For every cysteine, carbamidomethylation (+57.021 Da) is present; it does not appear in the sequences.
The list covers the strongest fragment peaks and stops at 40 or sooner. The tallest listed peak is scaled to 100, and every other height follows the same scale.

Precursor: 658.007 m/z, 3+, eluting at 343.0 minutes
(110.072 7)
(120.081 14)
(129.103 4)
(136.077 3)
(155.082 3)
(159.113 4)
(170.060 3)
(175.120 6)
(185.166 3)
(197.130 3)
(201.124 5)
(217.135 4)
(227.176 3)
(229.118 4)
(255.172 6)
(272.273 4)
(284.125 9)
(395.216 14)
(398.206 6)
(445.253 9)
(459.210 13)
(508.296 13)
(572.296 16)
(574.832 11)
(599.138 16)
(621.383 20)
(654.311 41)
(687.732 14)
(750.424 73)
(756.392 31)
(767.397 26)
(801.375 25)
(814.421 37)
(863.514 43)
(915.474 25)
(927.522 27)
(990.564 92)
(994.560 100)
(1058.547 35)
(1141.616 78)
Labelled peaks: immonium H = 110.072; immonium F = 120.081; b2 = 155.082; y1 = 175.120; b3 = 284.125; y3-CH4SO = 395.216; y3 = 459.210; y4 = 572.296; y5-CH4SO = 621.383; b7 = 654.311; y6-CH4SO = 750.424; b8 = 767.397; y6 = 814.421; y7-CH4SO = 863.514; y7 = 927.522; y8 = 1058.547; y9-CH4SO = 1141.616
First choice: PGEAALDLFMIEILHM[+15.9949]R
Confidence: 0.98
Runners-up: -
Mods: oxidation on M16 | Chemical formula: C88H142N22O25S2 | Theoretical neutral mass: 1970.9958 Da | Backbone bonds with an ion: 10 of 16 | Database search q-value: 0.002 | Neutral mass: 1970.999 Da

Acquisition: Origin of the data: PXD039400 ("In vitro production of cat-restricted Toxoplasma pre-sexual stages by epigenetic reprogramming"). Species listed for the study: Homo sapiens and Toxoplasma gondii RH. Recorded for this sample: strain: RH AP2XII-1 mAID / AP2XI-2 mAID; material: infected human foreskin fibroblast cells; genotype: AP2XII-1 and AP2XI-2 conditional double knockdown (auxin-inducible degron); treatment: indole-3-acetic acid (AP2 depletion); time: 48 h; medium: DMEM with 10% fetal bovine serum. Cleavage enzyme: trypsin. Mass spectrometer used: Q Exactive HF.